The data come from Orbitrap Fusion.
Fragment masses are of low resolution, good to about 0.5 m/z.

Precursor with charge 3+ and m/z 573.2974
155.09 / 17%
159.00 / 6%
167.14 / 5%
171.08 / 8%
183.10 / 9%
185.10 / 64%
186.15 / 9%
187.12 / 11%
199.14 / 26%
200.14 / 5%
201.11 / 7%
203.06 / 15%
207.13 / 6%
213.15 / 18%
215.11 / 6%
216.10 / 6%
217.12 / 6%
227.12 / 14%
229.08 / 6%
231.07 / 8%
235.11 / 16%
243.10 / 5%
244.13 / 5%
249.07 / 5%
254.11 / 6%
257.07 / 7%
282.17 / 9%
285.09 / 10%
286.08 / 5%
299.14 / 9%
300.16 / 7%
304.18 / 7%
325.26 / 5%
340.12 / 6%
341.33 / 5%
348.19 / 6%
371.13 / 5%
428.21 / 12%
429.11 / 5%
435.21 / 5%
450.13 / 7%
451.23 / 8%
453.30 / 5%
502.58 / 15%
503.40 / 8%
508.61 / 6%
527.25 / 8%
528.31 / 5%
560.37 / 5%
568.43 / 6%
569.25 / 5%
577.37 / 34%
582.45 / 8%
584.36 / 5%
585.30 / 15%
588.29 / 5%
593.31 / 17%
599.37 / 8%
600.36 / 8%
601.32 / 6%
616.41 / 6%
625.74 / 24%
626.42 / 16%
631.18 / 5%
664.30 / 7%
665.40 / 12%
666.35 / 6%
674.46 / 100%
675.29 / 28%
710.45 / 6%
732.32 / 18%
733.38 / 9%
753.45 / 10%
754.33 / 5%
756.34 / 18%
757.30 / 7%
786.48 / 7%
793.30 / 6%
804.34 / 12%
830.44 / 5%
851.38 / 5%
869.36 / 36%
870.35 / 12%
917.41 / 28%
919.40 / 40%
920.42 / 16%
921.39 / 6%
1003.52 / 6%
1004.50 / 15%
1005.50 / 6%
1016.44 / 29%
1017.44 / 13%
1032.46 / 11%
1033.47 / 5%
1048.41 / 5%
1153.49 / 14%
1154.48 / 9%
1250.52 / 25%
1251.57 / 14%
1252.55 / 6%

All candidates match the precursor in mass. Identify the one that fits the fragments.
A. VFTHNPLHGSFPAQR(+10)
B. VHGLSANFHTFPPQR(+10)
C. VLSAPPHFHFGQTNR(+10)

C, i.e. VLSAPPHFHFGQTNR(+10). Counting the matched b and y ions gives 8 for A, 5 for B and 20 for C.

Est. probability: 99%
Labelled peaks: 185.10 -> y1 | 213.15 -> b2 | 282.17 -> b3-18 or y2-17 | 299.14 -> y2 | 371.13 -> b4 | 435.21 -> y7(2+) | 502.58 -> y13(3+) | 508.61 -> y8(2+) | 577.37 -> y9(2+) | 585.30 -> y5 | 625.74 -> y10(2+) | 665.40 -> y11-18(2+) | 674.46 -> y11(2+) | 732.32 -> y6 | 733.38 -> y6 iso1 | 753.45 -> y13(2+) | 851.38 -> y7-18 | 869.36 -> y7 | 870.35 -> y7 iso1 | 1016.44 -> y8 | 1017.44 -> y8 iso1 | 1153.49 -> y9 | 1154.48 -> y9 iso1 | 1250.52 -> y10 | 1251.57 -> y10 iso1